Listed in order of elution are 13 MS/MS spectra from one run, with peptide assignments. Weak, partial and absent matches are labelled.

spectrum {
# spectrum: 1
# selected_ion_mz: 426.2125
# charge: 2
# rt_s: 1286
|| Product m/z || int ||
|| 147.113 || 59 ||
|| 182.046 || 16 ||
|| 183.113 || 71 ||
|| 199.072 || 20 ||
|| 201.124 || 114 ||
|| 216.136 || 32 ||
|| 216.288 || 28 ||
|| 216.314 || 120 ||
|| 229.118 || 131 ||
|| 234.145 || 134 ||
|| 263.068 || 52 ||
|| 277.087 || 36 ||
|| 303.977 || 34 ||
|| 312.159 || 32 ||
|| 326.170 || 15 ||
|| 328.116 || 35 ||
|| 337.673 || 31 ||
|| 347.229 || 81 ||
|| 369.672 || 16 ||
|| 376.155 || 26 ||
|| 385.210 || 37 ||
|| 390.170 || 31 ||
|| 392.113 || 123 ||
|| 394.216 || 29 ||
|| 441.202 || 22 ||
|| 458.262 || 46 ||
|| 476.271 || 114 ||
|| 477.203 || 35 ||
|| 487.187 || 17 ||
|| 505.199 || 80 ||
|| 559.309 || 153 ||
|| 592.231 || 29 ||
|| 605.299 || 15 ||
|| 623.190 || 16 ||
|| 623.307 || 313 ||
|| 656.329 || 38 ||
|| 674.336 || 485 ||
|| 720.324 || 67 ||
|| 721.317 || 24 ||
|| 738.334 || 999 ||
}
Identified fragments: y1 +K (147.11); y2 +S (234.15); y3 +I (347.23); y4 +E (476.27); y5 +M[+15.9949] (623.31); y5^2 (312.16); y6 +D (738.33); y6^2 (369.67); b2 +ID (229.12); b3 +M[+15.9949] (376.16); b4 +E (505.20); y2-18 (216.14); y4-18 (458.26); y5-64 (559.31); y5-18 (605.30); y6-64 (674.34); y6-18 (720.32); y6-64^2 (337.67); b4-18 (487.19); a2 (201.12); a4 (477.20); parent-64^2 (394.22); internal DM[+15.9949] (263.07); internal M[+15.9949]E (277.09); internal M[+15.9949]EI (390.17); internal DM[+15.9949]E (392.11)
Best candidate: IDM[+15.9949]EISK
Confidence: moderate, 65%
Alternative assignments: IDM[+15.9949]ELSK, very low, 35%
Leucine and isoleucine cannot be told apart here.

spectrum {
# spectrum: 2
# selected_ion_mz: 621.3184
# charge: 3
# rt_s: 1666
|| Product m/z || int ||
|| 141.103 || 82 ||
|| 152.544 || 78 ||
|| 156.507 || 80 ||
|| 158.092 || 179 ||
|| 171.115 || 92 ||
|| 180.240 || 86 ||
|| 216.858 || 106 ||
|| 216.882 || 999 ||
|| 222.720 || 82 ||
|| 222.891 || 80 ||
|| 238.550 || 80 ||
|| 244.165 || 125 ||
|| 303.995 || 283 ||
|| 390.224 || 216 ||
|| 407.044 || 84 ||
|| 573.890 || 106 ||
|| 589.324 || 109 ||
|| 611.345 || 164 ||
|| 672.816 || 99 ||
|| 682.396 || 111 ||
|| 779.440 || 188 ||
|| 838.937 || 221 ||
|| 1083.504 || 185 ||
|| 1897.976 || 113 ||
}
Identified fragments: y2 +PK (244.17); y6 (611.35); y7 +A (682.40); y8 +P (779.44); y8^2 (390.22); y16^2 (838.94); b10 (1083.50); a2 (158.09)
Best candidate: NAEVRPTADEPAAAPQPK
Confidence: high, 90%
Alternative assignments: nothing close
Elemental formula: C79H128N24O28
Protein match: Proline-rich mitotic checkpoint control factor (prcc, A3KQS1)
Order taken from the database: N1-A2, E3-E10, A13-Q16, P17-K18

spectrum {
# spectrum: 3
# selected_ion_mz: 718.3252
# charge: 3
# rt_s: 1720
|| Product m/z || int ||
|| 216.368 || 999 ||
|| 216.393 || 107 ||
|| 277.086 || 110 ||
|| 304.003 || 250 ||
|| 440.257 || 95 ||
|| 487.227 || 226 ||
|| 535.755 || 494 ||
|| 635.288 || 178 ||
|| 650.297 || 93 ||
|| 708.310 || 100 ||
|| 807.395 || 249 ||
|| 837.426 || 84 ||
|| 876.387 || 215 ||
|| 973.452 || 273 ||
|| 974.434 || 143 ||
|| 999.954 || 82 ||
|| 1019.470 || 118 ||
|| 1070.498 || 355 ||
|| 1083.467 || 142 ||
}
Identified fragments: y6 (650.30); y8 +PE (876.39); y9 +P (973.45); y9^2 (487.23); y10 +P (1070.50); y10^2 (535.76); b7 (807.40); b9 +M[+15.9949]E (1083.47); b9-64 (1019.47); internal M[+15.9949]E (277.09)
Best candidate: KM[+15.9949]TSETLM[+15.9949]EPPPETADKTD
Confidence: high, 90%
Alternative assignments: nothing close
Elemental formula: C88H145N21O37S2
Protein match: Cyclic nucleotide-gated channel alpha-1 (cnga1b, A0ACD6B5U3)
Order taken from the database: K1-L7, M8-E9, P12-E13, T14-D19

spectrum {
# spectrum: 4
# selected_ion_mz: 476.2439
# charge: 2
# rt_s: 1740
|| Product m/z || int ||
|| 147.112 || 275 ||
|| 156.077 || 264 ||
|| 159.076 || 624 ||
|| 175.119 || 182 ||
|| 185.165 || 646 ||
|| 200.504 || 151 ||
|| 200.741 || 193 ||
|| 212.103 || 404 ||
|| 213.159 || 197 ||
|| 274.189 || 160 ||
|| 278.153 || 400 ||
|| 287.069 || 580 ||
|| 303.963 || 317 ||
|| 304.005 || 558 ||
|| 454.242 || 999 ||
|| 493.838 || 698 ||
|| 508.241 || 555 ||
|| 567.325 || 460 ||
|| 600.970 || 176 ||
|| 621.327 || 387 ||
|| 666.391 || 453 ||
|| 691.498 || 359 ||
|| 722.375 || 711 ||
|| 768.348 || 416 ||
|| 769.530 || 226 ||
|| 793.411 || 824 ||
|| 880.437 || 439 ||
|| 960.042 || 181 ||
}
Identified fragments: y1 +K (147.11); y2 +M (278.15); y4 +TE (508.24); y5 +L (621.33); y6 +T (722.38); y7 +A (793.41); y8 +S (880.44); b2 +AS (159.08); b3-18 (212.10)
Best candidate: ASATLTEMK
Confidence: very high, 99%
Alternative assignments: nothing close
Elemental formula: C39H70N10O15S
Protein match: Complexin-4a (cplx4a, Q08BK6)
Order taken from the database: T6-E7

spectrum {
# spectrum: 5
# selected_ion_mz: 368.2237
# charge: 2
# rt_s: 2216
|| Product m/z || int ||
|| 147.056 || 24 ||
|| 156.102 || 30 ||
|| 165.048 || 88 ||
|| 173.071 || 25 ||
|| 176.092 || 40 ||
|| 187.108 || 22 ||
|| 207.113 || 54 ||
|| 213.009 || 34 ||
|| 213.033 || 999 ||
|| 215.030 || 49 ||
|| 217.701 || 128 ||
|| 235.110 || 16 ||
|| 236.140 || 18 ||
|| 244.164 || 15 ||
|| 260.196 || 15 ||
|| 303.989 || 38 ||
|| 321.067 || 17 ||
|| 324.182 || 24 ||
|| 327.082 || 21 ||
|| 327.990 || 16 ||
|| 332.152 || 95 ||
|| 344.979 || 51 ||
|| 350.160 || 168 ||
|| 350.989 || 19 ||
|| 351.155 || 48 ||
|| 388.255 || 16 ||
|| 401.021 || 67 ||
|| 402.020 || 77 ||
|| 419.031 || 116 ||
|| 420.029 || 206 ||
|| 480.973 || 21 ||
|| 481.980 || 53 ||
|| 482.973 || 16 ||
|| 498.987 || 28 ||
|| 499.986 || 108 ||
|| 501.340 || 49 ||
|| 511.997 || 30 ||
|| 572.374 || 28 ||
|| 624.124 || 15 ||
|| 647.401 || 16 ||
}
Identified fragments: y2 +IK (260.20); y4 +GA (388.26); y5 +I (501.34); y6 +A (572.37); b2 +YA (235.11); a2 (207.11)
Best candidate: YAIGAIK
Confidence: high, 90%
Alternative assignments: nothing close
Elemental formula: C35H58N8O9
Protein match: Hepatocyte growth factor-regulated tyrosine kinase substrate (hgs, A0A8M2BBJ6)
Order taken from the database: G4-A5, I6-K7

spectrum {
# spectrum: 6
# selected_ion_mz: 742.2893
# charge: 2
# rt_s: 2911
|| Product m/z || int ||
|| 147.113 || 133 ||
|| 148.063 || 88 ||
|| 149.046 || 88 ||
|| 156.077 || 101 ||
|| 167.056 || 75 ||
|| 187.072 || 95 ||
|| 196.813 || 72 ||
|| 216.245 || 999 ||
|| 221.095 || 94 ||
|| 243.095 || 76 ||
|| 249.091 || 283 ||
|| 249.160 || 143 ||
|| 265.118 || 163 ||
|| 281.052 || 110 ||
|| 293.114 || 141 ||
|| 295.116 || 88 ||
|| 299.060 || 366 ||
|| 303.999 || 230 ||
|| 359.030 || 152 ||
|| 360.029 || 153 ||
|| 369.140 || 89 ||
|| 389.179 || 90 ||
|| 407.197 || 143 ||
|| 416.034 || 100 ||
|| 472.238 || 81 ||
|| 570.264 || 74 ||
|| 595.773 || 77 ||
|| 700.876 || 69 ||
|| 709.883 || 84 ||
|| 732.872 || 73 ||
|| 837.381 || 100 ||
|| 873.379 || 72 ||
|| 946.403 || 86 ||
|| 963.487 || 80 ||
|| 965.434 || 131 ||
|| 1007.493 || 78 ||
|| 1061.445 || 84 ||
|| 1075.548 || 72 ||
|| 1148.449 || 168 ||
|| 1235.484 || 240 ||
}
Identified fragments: y1 +K (147.11); y4 +EYM (570.26); y7 +NFD (946.40); y8 +D (1061.45); y9 +S (1148.45); y10 +S (1235.48); b2 +M[+15.9949]T (249.09); a2 (221.10)
Best candidate: M[+15.9949]TSSDNFDEYMK
Confidence: very high, 98%
Alternative assignments: nothing close
Elemental formula: C61H90N14O25S2
Protein match: Adipocyte fatty acid-binding protein (fabp4b, Q503X5)
Order taken from the database: M1-T2, N6-D8, E9-M11

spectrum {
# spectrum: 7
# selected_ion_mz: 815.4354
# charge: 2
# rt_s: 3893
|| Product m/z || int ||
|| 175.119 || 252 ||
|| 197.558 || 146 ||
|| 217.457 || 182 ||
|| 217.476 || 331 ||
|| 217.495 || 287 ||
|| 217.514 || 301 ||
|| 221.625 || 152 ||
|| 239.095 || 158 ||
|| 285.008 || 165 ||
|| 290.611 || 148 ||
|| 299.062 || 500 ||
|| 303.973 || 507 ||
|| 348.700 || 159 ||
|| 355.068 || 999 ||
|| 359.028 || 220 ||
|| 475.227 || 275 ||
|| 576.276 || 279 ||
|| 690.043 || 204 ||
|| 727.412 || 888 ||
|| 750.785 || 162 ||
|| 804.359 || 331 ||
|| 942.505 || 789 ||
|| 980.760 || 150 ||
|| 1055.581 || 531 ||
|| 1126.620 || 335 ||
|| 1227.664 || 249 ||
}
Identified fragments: y1 +R (175.12); y6 (727.41); y8 +SQ (942.51); y9 +L (1055.58); y10 +A (1126.62)
Best candidate: VAMTTALSQPNLVER
Confidence: high, 90%
Alternative assignments: nothing close
Elemental formula: C69H120N20O23S
Protein match: sn-1-specific diacylglycerol lipase ABHD11 (abhd11, Q6DRD9)
Order taken from the database: V1-T5, S8-Q9, P10-E14

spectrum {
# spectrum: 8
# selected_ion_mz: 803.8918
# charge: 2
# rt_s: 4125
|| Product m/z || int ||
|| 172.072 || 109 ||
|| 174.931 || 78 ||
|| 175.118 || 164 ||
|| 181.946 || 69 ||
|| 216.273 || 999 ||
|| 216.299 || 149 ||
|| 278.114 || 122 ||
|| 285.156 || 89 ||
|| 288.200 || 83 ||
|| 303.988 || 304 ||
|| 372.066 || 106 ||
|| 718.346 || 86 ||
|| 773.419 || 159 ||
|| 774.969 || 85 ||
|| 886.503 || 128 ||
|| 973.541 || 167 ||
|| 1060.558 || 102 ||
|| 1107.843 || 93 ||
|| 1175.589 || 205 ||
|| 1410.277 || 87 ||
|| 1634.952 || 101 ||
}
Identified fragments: y1 +R (175.12); y2 +I (288.20); y6 (773.42); y7 +I (886.50); y8 +S (973.54); y9 +S (1060.56); y10 +D (1175.59); y12^2 +LM[+15.9949] (718.35); b2 +GN (172.07); b3 +L (285.16)
Best candidate: GNLM[+15.9949]DSSIEQDLIR
Confidence: very high, 99%
Alternative assignments: nothing close
Elemental formula: C65H111N19O26S
Protein match: BBSome complex member BBS2 (bbs2, Q98SP7)
Order taken from the database: G1-N2, E9-L12

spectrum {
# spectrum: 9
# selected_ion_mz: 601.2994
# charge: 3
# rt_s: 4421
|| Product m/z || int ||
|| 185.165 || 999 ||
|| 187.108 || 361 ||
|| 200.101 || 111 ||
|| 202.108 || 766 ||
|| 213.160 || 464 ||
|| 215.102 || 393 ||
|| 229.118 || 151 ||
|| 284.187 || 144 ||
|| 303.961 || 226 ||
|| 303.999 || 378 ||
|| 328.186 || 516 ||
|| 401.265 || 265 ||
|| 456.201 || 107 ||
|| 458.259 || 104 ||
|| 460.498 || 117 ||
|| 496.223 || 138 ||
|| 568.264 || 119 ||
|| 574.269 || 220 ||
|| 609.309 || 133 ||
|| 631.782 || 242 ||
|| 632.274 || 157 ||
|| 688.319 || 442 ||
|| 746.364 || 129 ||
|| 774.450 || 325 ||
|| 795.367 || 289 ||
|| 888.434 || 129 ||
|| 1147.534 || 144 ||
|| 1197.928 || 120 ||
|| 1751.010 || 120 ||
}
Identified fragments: y4 (496.22); y5 +L (609.31); y6 +H (746.36); y8 +AA (888.43); y11 +SGD (1147.53); y11^2 (574.27); y12^2 +D (631.78); y13^2 +L (688.32); y15^2 +DV (795.37); b2 +LV (213.16); b3 +D (328.19); a2 (185.17); internal VD-28 (187.11); internal VD (215.10); internal LD (229.12)
Best candidate: LVDVLDSGDAAHLAMM[+15.9949]K
Confidence: low, 50%
Alternative assignments: LVDVLDSGDAAHLAM[+15.9949]MK, low, 45%
The peaks do not settle the modification site.
Protein match: glycogenin glucosyltransferase (gyg1b, Q6IQP1)

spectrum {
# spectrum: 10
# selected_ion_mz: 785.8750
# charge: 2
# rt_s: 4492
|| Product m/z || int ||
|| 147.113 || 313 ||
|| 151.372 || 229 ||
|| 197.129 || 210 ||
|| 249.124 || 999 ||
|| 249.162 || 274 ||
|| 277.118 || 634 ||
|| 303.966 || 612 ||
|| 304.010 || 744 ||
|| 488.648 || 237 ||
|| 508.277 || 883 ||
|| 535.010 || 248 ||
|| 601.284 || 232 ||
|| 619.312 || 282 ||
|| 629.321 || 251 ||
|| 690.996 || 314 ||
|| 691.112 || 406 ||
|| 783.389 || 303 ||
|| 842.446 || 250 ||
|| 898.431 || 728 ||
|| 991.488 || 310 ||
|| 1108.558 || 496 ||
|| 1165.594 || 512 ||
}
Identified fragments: y1 +K (147.11); y4 +PTY (508.28); y7 +DFQ (898.43); y9 +PL (1108.56); y10 +G (1165.59); b2 +FE (277.12); y5-17 (619.31); a2 (249.12)
Best candidate: FEEGPLDFQPTYK
Confidence: very high, 99%
Alternative assignments: nothing close
Elemental formula: C74H103N15O23
Protein match: Inositol polyphosphate 5-phosphatase Ka isoform X1 (inpp5ka, A0A8M3AHJ9)
Order taken from the database: F1-E2, P5-L6, D7-Q9, P10-Y12

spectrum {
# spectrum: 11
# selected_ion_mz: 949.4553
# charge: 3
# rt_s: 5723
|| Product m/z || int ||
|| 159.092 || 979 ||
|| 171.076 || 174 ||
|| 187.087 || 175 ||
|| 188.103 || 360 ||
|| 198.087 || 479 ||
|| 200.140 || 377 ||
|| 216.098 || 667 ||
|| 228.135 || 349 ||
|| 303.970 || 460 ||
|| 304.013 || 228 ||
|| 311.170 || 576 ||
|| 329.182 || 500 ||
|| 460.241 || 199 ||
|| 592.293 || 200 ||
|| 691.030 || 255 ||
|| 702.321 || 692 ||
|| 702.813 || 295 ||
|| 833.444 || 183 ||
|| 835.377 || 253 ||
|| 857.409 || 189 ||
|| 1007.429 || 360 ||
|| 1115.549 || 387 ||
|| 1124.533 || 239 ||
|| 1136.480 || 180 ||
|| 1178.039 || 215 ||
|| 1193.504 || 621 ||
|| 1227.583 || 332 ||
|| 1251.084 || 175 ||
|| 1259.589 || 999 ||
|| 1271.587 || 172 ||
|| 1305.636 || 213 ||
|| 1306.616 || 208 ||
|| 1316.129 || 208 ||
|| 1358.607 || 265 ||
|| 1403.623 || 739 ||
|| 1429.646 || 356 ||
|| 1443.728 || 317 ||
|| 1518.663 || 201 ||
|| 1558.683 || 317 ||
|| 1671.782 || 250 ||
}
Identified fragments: y5 (592.29); y7 +DQ (835.38); y9 +GD (1007.43); y10 +E (1136.48); y11 +G (1193.50); y13 +PL (1403.62); y13^2 (702.32); y14 +D (1518.66); y22^2 (1259.59); y23^2 +I (1316.13); b2 +NT (216.10); b3 +I (329.18); b12 (1443.73); y22-17^2 (1251.08); b2-18 (198.09); b3-18 (311.17); a2 (188.10)
Best candidate: NTIFQLM[+15.9949]IHTLDPLGEGDDQSEQTK
Confidence: high, 90%
Alternative assignments: nothing close
Elemental formula: C121H192N32O45S
Protein match: Sodium/potassium/calcium exchanger 1 (slc24a1, A0A8M3B2X1)
Order taken from the database: N1-T2, F4-L11, P13-L14, G17-D18, D19-Q20, S21-K25

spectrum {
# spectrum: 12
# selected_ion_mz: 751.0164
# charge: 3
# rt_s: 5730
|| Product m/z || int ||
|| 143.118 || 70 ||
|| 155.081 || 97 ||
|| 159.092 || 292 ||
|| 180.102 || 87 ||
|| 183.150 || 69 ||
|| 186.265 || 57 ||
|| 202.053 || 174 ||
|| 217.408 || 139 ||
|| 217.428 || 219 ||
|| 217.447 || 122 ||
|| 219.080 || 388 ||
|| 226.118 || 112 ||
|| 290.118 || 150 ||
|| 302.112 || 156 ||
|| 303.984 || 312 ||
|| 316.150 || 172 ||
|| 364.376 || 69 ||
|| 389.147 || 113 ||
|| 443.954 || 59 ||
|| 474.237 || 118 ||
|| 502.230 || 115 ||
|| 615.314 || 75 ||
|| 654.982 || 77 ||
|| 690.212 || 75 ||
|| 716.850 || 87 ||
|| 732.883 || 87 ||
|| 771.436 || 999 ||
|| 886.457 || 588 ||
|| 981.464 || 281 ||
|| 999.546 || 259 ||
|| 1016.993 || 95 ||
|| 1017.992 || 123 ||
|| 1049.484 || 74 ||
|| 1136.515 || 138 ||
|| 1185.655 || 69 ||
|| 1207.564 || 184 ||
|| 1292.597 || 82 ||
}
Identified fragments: y9 (1049.48); y10 +S (1136.52); y11 +A (1207.56); y17^2 (981.46); y18^2 +A (1016.99); b2 +AM[+15.9949] (219.08); b3 +A (290.12); b2-64 (155.08); b3-64 (226.12); internal DSI (316.15); imm. W (159.09)
Best candidate: AM[+15.9949]APTWEQLASSFEHSDSIK
Confidence: high, 90%
Alternative assignments: nothing close
Elemental formula: C98H147N25O34S
Protein match: Thioredoxin domain-containing protein 5 (txndc5, F1R184)
Order taken from the database: A1-M2, P4-L9, S12-K20

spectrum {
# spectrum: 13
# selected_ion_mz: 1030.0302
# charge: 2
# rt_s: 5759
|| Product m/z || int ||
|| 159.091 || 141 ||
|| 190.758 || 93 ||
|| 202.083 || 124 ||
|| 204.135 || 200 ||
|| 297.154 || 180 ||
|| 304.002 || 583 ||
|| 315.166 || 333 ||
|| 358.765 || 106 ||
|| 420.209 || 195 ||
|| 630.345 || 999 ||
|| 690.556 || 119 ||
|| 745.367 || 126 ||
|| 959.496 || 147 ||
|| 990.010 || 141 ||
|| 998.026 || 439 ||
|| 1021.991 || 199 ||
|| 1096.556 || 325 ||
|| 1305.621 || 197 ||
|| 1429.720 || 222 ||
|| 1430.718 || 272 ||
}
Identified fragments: y2 +GK (204.14); y4 +SE (420.21); y6 +PL (630.35); y7 +D (745.37); y9 +TL (959.50); y10 +H (1096.56); b2 +NS (202.08); b3 +I (315.17); b12 (1429.72); b3-18 (297.15); parent-64^2 (998.03); b12+i (1430.72)
Best candidate: NSIFQLM[+15.9949]IHTLDPLSEGK
Confidence: high, 90%
Alternative assignments: nothing close
Elemental formula: C91H147N23O29S
Protein match: Sodium/potassium/calcium exchanger 2-like isoform X1 (slc24a2, A0AC58JFG3)
Order taken from the database: N1-S2, F4-I8, T10-L11, P13-L14, S15-E16, G17-K18

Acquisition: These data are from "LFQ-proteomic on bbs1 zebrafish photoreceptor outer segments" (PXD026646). The sample derives from Danio rerio. Outer segments isolated from dissected retinae, sucrose gradient enrichment, iST kit digestion (trypsin), iRT spike-in; nanoLC C18 (M-Class) on Q Exactive HF-X, DDA top20 HCD, label-free quantification. The sample: material: photoreceptor outer segments (retina); genotype: wild type sibling; time: adult, 5 months; extract: sucrose gradient enriched outer segments. Enzyme used for proteolysis: trypsin. Fragmentation mode: HCD.